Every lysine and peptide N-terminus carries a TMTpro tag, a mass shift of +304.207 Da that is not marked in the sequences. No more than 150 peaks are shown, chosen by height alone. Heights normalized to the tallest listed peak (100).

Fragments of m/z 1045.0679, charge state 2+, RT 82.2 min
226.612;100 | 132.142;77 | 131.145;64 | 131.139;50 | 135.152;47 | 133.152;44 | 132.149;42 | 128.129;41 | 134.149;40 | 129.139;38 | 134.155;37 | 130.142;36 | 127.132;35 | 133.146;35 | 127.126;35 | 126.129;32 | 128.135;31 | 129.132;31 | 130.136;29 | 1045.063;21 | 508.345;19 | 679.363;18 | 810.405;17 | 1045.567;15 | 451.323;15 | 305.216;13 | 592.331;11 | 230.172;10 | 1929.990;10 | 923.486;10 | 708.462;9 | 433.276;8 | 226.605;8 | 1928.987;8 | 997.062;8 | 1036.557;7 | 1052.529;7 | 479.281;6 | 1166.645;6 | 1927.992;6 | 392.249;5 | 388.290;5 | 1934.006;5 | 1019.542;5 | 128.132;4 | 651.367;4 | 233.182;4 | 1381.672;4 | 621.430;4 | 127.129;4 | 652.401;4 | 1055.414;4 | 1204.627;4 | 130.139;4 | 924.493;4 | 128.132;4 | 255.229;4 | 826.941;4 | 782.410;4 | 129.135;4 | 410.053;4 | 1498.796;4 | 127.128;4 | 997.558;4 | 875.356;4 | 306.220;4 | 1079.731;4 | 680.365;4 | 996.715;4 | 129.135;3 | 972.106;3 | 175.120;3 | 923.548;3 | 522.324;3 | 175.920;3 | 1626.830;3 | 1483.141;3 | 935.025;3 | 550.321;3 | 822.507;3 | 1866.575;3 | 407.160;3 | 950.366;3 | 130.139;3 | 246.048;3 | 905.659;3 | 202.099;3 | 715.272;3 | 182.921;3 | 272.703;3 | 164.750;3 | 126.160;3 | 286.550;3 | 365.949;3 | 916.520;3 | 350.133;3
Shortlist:
1. SSAEMIENTNSLGK (99%)
Mods: only the fixed ones | Formula: C75[13C]14H151N19[15N]4O31S | Calculated mass: 2088.1018 Da | Bonds covered: 13 of 13 | Measured neutral mass: 2088.121 Da | Order not fixed by the main ion series: none
What each peak is: y1 at 451.323 | y2 at 508.345 | y3 at 621.430 | y4 at 708.462 | y5 at 822.507 | y6 at 923.548 | y8 at 1166.645 | b1 at 392.249 | b2 at 479.281 | b3 at 550.321 | b4 at 679.363 | b5 at 810.405 | b6 at 923.486 | b7 at 1052.529 | b10 at 1381.672 | a3 at 522.324 | a4 at 651.367 | a5 at 782.410 | prec-17^2 at 1036.557 | prec^2 at 1045.063 | whole tag at 305.216 | reporter at 126.129 | reporter at 127.126 | reporter at 127.128 | reporter at 127.129 | reporter at 127.132 | reporter at 128.129 | reporter at 128.132 | reporter at 128.132 | reporter at 128.135 | reporter at 129.132 | reporter at 129.135 | reporter at 129.135 | reporter at 129.139 | reporter at 130.136 | reporter at 130.139 | reporter at 130.139 | reporter at 130.142 | reporter at 131.139 | reporter at 131.145 | reporter at 132.142 | reporter at 132.149 | reporter at 133.146 | reporter at 133.152 | reporter at 134.149 | reporter at 134.155 | reporter at 135.152 | whole tag isotope at 306.220 | b4 isotope at 680.365 | b6 isotope at 924.493 | prec^2 isotope at 1045.567

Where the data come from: Sampled organism(s): Mus musculus. The study examines how protein solubility changes in mouse neocortex during aging, profiling the insoluble proteome (insolubilome) as a readout of proteostasis. Neocortex tissue fractions from mice of different ages were labelled with 18-plex TMT, pooled and fractionated, so every run contains all conditions. Conditions of this sample: run type: fraction series; material: neocortex; fraction: basic pH fraction 64. Enzymatic digestion was performed using trypsin. The spectra come from Orbitrap Exploris 480, and fragmentation was by HCD.